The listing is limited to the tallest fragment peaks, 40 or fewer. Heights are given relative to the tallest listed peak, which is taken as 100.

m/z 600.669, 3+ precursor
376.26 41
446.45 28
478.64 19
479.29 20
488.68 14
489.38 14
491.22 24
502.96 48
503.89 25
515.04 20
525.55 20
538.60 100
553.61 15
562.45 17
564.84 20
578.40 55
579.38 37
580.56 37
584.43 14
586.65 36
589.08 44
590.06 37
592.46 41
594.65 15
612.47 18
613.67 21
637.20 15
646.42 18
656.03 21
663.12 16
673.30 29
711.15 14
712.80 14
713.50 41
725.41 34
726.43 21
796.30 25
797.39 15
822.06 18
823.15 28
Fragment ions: y1 (376.26), y2 (491.22), y3 (578.40), y4 (725.41), y5 (796.30), b6^2 (502.96), b7^2 (538.60), b10^2 (712.80), b5^2 or y6-18^2 (446.45), b3-17 or b9-18^2 (646.42), y5 M+1 (797.39)
Hits:
* [+229.1629]-RNYMPLAFSDK[+229.1629] - near certain
PTMs: a TMT 6/10/11-plex tag on the N-terminus and a TMT 6/10/11-plex tag on K11 | Calculated monoisotopic mass: 1798.9806 Da | Matched intensity: 37% | Source protein: Isoform 2 of Dynactin subunit 4 (Dctn4, Q8CBY8-2) | Stretches of unproven order: R1-L6

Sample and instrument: Organism(s): Mus musculus. Enzyme: trypsin. Spectra were acquired by CID fragmentation; the instrument was LTQ Orbitrap Velos. Fragment tolerance: 0.5 m/z.